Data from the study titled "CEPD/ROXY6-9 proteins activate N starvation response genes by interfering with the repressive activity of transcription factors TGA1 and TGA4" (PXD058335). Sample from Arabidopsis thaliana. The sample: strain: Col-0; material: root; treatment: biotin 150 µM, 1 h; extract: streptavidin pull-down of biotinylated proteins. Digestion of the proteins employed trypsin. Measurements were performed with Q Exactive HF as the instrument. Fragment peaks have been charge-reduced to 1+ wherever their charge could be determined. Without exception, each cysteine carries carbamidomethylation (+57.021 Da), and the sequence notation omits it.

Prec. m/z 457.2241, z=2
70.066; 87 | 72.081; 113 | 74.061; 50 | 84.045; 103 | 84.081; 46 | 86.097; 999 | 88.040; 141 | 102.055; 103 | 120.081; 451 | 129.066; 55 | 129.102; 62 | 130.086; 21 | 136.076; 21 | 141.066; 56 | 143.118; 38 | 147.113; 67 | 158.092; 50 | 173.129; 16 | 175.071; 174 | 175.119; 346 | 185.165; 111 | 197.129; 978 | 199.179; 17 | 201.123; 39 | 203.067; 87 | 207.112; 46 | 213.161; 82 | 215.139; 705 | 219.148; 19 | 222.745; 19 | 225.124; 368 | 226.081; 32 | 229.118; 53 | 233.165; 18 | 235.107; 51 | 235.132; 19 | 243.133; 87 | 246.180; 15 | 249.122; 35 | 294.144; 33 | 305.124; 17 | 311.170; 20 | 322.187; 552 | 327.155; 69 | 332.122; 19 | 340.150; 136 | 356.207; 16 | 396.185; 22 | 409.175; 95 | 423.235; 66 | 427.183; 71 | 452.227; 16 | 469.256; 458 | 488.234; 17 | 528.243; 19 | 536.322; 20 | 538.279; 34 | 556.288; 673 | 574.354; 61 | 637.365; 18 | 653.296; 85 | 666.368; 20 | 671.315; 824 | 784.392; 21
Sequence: ELDSFFR
Confidence: near certain, 99%
Modifications: none | Formula: C42H60N10O13 | Monoisotopic mass: 912.4341 Da | Explained intensity: 73% | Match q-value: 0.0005 | Measured neutral mass: 912.434 Da
Peak assignments:
86.097 → imm L/I
671.315 → y5
215.139 → a2
556.288 → y4
322.187 → y2
469.256 → y3
120.081 → imm F
225.124 → b2-18
175.119 → y1
175.071 → internal-DS-28
88.040 → imm D
340.150 → b3-18
84.045 → imm E-18
102.055 → a1
203.067 → internal-DS
243.133 → b2
427.183 → b4-18
327.155 → y5-18^2
229.118 → internal-LD
235.107 → internal-SF
158.092 → y1-17
207.112 → internal-SF-28
201.123 → internal-LD-28
538.279 → y4-18
784.392 → y6
452.227 → y3-17